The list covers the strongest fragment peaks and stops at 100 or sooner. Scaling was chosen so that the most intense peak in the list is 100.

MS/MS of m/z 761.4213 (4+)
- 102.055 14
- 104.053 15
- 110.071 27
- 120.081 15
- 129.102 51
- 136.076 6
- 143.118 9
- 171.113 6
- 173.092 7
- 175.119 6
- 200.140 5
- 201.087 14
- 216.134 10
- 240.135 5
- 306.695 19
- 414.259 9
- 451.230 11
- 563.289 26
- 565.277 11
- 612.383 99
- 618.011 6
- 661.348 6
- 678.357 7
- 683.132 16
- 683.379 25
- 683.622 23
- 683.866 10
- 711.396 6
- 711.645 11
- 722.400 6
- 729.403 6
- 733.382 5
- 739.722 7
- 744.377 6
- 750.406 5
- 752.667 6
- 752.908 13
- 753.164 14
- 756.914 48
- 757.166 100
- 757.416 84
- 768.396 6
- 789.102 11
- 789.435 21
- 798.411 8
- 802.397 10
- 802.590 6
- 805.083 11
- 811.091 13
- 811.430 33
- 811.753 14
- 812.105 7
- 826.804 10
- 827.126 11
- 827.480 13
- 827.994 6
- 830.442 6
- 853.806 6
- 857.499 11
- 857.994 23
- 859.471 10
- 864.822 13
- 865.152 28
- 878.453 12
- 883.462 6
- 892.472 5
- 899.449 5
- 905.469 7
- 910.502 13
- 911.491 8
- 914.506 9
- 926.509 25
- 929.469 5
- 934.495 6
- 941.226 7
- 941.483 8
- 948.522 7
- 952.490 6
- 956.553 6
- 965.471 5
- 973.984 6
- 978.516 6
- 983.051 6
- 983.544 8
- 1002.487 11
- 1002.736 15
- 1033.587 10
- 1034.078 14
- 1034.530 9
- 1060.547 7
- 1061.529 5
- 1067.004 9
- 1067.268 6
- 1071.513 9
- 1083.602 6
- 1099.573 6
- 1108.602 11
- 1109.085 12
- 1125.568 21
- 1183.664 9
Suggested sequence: EALHNIAEVTLHNIRDFLESKPLINR (firm)
Calculated monoisotopic mass: 3041.6411 Da
Error: +4.9 ppm
Share of listed intensity explained: 59%
Protein's organism: Akkermansia muciniphila
Measured neutral mass: 3041.656 Da
Residues whose order the peaks leave open: E1-A2, A7-E8, N13-L18, P22-N25
Assignments:
prec-NH3++++: 757.166
y5: 612.383
prec-NH3++++ 13C: 757.416
prec-H2O++++: 756.914
b21+++ 13C: 811.430
y22+++ 13C: 865.152
imm H: 110.071
y23++++ 13C: 683.379
y15++: 926.509
y14++: 857.994
y20+++ 13C: 789.435
y5++: 306.695
y23++++: 683.132
imm F: 120.081
b2: 201.087
a1: 102.055
y22+++: 864.822
b21+++: 811.091
y23+++: 910.502
b8: 878.453
b5: 565.277
y24++++ 13C: 711.645
y20+++: 789.102
b4: 451.230
internal-SK: 216.134
y17++: 1033.587
y21+++: 826.804
y7++: 414.259
y16++ 13C: 983.544
b10-H2O: 1060.547
a2: 173.092
b16-NH3++: 905.469
b6: 678.357
y18+++: 722.400
y15+++: 618.011
y24++++: 711.396
y16++: 983.051
b20+++: 768.396
y1: 175.119
b17-H2O++: 978.516
b19-H2O++: 1099.573
y8: 956.553
b10-NH3: 1061.529

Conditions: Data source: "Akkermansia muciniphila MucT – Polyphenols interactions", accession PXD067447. Sample from Akkermansia muciniphila ATCC BAA-835. Conditions of this sample: strain: MucT (ATCC BAA-835); material: cells; medium: basal medium; treatment: vehicle control; time: 12 h. Enzymatic digestion was performed using trypsin. Setup: Orbitrap Exploris 480, HCD.